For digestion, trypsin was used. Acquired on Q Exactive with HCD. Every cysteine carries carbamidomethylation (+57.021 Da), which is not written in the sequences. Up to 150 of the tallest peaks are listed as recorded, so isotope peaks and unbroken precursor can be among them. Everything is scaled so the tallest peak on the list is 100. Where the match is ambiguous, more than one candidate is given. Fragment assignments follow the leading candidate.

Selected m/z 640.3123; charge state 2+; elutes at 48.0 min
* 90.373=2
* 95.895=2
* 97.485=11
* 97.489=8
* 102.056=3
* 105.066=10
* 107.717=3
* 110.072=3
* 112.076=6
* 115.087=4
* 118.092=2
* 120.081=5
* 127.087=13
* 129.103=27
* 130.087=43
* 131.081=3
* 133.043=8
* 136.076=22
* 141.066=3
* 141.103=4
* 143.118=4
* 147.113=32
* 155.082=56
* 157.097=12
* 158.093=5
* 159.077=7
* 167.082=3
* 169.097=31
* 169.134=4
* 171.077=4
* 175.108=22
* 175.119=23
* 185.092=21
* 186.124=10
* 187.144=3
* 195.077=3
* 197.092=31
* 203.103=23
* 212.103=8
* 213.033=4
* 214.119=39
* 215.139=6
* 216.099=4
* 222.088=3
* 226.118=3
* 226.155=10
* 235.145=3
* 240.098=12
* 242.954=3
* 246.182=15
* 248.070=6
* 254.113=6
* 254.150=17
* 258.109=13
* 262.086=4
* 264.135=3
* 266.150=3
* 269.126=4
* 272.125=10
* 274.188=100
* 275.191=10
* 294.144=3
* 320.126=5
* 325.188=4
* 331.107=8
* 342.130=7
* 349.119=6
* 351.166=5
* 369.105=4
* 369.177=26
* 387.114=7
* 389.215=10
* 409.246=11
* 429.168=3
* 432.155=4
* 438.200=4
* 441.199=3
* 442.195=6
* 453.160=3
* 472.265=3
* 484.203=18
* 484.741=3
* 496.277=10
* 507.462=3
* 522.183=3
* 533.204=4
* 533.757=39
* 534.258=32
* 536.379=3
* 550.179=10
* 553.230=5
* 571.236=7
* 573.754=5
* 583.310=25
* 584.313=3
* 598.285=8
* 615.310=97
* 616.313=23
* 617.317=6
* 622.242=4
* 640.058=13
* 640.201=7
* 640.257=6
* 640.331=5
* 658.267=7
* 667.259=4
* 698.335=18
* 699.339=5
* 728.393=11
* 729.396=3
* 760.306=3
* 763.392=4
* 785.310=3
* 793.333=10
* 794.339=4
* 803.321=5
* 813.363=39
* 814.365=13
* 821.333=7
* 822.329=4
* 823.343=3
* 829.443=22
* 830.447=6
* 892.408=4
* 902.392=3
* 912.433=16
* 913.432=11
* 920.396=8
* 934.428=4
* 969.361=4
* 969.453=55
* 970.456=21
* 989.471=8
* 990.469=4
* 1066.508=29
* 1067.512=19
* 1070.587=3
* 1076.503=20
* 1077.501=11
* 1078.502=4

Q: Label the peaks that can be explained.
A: {"147.113": "y1+", "246.182": "y2+", "409.246": "y3+", "496.277": "y4+", "583.310": "y5+", "698.335": "y6+", "813.363": "y7+", "912.433": "y8+", "969.453": "y9+", "1066.508": "y10+", "533.757": "y10++", "214.119": "b2+", "129.103": "y1-H2O+", "130.087": "y1-NH3+", "197.092": "b2-NH3+", "294.144": "b3-NH3+", "351.166": "b4-NH3+", "186.124": "a2+", "254.150": "internal PGV", "269.126": "internal NPG", "272.125": "internal GVD", "369.177": "internal PGVD", "453.160": "internal DSSY", "484.203": "internal PGVDD", "571.236": "internal PGVDDS", "136.076": "immonium Y", "534.258": "y10++ isotope", "584.313": "y5+ isotope", "699.339": "y6+ isotope", "814.365": "y7+ isotope", "913.432": "y8+ isotope", "970.456": "y9+ isotope", "1067.512": "y10+ isotope"}

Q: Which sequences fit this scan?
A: VNPGVDDSSYVK
Estimated confidence: 99%